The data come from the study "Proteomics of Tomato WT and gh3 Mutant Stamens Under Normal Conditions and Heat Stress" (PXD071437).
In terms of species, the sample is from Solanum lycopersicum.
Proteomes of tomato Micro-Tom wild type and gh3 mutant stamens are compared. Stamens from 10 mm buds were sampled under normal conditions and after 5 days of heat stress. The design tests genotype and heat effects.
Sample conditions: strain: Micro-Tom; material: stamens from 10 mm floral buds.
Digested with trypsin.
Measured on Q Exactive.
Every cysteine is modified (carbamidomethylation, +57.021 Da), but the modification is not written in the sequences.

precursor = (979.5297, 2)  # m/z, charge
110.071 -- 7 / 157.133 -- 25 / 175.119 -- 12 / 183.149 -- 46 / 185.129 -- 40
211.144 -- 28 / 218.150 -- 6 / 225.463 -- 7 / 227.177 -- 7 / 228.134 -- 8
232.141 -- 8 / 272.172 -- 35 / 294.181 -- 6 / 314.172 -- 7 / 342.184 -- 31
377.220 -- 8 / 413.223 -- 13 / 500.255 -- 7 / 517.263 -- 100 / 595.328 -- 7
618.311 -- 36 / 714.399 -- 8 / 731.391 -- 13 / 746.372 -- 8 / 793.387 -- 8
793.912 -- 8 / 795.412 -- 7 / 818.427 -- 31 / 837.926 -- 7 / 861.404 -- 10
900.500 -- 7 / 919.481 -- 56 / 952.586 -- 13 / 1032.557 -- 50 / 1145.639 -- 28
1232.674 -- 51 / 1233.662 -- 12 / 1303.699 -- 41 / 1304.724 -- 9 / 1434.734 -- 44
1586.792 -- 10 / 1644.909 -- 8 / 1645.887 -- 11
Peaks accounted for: y_5 at 517.263, y_9 at 919.481, y_12 at 1232.674, y_10 at 1032.557, int(PI-CO) at 183.149, y_13 at 1303.699, b_2 at 185.129, y_6 at 618.311, int(PIM) at 342.184, y_8 at 818.427, int(PI) at 211.144, y_11 at 1145.639, a_2 at 157.133, y_7 at 731.391, int(PIMA) at 413.223, y_16 at 1644.909, int(LL) at 227.177, b_3 at 314.172, b_8-H2O at 795.412, int(PIMAS) at 500.255, y_2 at 218.150
Interpretation: LAEPIMASLLTSLTPSDAK - very strong
Modified residues: none
Theoretical neutral mass: 1957.0442 Da
Error: +0.3 ppm
Matched intensity: 72%
Bond coverage: 12 of 18
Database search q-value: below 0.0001
Protein: Pectinesterase inhibitor domain-containing protein (A0A3Q7F1B2)
Protein positions: 75-93
Taxon: Solanum lycopersicum
Stretches of unproven order: L1-A2, P4-M6, P15-D17, A18-K19